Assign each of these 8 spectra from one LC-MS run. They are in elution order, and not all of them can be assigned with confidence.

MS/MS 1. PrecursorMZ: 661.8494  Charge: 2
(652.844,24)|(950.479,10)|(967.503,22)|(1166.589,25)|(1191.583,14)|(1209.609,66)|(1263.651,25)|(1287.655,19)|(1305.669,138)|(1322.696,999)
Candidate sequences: {"RPNARVGSEHSL": 0.90}
PTMs: none; Monoisotopic mass: 1321.6851 Da; Explained intensity: 82%; Species: Homo sapiens; Order taken from the database: P2-E9, H10-S11
Peak assignments:
y11	1166.589
b9	967.503
b11	1191.583
b9-NH3	950.479
precursor-H2O^2	652.844
precursor	1322.696

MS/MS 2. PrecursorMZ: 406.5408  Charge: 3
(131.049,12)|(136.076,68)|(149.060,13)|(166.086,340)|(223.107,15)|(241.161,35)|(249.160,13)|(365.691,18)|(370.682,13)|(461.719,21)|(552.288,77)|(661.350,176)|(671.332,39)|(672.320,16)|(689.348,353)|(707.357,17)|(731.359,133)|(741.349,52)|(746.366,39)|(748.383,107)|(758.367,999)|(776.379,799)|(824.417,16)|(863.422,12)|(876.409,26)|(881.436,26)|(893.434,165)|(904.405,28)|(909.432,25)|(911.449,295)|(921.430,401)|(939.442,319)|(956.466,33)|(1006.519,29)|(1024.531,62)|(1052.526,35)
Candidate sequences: {"SPRPNHSYIF": 0.95}
PTMs: none; Monoisotopic mass: 1216.5989 Da; Explained intensity: 85%; Species: Homo sapiens; Order taken from the database: S1-N5
Peak assignments:
y1	166.086
b5	552.288
b6	689.348
b7	776.379
b8	939.442
b9	1052.526
b6-H2O	671.332
b6-NH3	672.320
b7-H2O	758.367
b8-H2O	921.430
a6	661.350
a7	748.383
a8	911.449
a9	1024.531
imm. Y	136.076

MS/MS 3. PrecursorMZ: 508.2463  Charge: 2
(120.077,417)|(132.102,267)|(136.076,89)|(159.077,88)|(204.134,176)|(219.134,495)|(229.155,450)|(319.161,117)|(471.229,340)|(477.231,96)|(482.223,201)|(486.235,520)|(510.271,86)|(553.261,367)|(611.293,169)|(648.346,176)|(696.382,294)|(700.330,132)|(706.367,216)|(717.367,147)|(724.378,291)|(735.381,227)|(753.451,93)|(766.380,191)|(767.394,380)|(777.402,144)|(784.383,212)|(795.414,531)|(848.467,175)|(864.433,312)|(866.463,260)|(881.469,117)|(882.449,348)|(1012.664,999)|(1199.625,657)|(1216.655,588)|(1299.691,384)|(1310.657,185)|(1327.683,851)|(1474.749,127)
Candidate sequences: unknown

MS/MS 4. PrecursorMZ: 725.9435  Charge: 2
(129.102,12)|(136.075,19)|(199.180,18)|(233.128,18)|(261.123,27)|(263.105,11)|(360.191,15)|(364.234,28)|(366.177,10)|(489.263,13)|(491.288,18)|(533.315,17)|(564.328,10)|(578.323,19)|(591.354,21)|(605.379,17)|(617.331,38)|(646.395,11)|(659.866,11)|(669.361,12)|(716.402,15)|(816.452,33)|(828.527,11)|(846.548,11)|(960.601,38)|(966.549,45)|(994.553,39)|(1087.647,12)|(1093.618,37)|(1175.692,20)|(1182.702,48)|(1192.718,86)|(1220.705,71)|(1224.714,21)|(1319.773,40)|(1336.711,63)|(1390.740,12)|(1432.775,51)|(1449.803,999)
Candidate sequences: {"LIHQLKINPYVL": 0.90}
PTMs: none; Monoisotopic mass: 1449.8708 Da; Explained intensity: 19%; Species: Homo sapiens; Order taken from the database: Q4-L5, K6-I7, P9-Y10
Peak assignments:
y4	491.288
y9	1087.647
y10	1224.714
b3	364.234
b5	605.379
b7	846.548
b8	960.601
b10	1220.705
b11	1319.773
a2	199.180
a10	1192.718
imm. Y	136.075

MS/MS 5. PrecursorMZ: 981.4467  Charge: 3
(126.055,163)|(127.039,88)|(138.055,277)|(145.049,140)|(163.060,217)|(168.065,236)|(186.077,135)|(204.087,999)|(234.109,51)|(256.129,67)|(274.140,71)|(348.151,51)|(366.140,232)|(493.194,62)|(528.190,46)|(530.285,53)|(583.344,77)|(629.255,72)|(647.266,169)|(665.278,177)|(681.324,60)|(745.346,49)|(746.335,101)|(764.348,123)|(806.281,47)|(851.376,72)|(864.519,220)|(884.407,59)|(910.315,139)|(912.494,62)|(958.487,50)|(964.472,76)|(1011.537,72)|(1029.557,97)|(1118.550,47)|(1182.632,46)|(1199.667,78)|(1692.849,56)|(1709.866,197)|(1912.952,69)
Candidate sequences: no peptide assigned

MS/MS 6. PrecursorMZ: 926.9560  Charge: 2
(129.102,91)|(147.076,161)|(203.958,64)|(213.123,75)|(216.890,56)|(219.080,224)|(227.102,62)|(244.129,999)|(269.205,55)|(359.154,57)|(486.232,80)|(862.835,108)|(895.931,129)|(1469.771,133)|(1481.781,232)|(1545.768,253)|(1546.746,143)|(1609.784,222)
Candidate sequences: no confident match

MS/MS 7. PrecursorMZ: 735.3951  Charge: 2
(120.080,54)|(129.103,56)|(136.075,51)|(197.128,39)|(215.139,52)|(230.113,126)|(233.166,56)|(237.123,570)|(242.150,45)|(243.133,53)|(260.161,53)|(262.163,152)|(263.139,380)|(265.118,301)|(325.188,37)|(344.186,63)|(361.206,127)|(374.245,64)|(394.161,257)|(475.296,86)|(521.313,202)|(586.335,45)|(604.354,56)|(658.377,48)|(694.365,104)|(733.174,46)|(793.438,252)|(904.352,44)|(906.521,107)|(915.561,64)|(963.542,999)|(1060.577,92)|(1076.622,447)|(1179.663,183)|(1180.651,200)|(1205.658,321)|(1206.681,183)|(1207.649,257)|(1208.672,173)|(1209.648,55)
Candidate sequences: {"TYEIGIVRQFPF": 0.99}
PTMs: none; Monoisotopic mass: 1468.7715 Da; Explained intensity: 66%; Species: Homo sapiens; Order taken from the database: T1-Y2, R8-Q9, P11-F12
Peak assignments:
y2	263.139
y5	694.365
y6	793.438
y7	906.521
y8	963.542
y9	1076.622
y10	1205.658
b2	265.118
b3	394.161
b9	1060.577
b10	1207.649
a2	237.123
EI-CO internal	215.139
EI internal	243.133
imm. F	120.080
imm. Y	136.075

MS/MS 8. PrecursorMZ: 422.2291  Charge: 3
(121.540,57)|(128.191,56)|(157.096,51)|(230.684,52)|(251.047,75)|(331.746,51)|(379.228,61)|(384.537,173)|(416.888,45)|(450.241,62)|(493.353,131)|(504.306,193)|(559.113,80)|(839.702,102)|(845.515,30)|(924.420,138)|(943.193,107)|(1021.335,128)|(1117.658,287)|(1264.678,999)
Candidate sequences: not identified

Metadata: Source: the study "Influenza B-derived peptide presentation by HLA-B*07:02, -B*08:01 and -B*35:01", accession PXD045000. The sample material stems from Homo sapiens. The study identifies influenza B virus peptides presented by HLA-B*07:02, -B*08:01 and -B*35:01, using C1R B-lymphoblastoid cells transfected with each allele, infected with influenza B or left uninfected, and profiling HLA class I immunopeptidomes. This deposit holds the uninfected C1R.B*07:02 and C1R.B*35:01 samples, each split into 9 peptide fraction pools. Sample details: strain: C1R.B*07:02; material: B-lymphoblastoid cells; genotype: transfected with HLA-B*07:02; treatment: uninfected; extract: HLA class I peptides immunopurified with W6/32 antibody; fraction: pool 8. The peptides were analyzed without enzymatic digestion. Spectrometer: Q Exactive.